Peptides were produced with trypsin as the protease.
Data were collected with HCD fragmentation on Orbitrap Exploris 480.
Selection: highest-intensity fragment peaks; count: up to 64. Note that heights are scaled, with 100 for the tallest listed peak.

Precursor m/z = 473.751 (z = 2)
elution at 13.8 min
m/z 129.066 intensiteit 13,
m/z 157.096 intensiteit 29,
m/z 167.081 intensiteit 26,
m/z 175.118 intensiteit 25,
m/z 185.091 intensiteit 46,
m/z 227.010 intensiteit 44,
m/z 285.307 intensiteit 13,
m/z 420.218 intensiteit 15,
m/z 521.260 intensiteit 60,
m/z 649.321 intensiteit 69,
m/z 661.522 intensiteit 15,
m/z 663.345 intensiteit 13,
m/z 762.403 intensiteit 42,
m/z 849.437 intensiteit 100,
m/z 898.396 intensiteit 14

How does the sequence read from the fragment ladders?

For the precursor at m/z 473.751 in charge state 2+, the neutral mass is 945.487 Da.

y series, C-terminal end first, starting from the mass of water plus a proton (19.018):
y1 175.118: +156.100 = R
y 420.218: +245.100 = a gap that fits M + N (order open)
y 521.260: +101.042 = T
y 649.321: +128.061 = Q
y 762.403: +113.082 = L/I
y 849.437: +87.034 = S
Interval from the last y ion to the full peptide (MH+): 97.06 = P

Combined: PSLQT[245.100 Da]R. These steps give only the mass of each gap. L is written for L/I.

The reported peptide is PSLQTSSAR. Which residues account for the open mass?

SSA accounts for the 245.100 gap (calc. 245.101).
Whole peptide: calculated 945.488 Da, measured 945.487.

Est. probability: 99%
What each peak is: 157.096 = a2; 167.081 = b2-H2O; 175.118 = y1; 185.091 = b2; 420.218 = y4; 521.260 = y5; 649.321 = y6; 762.403 = y7; 849.437 = y8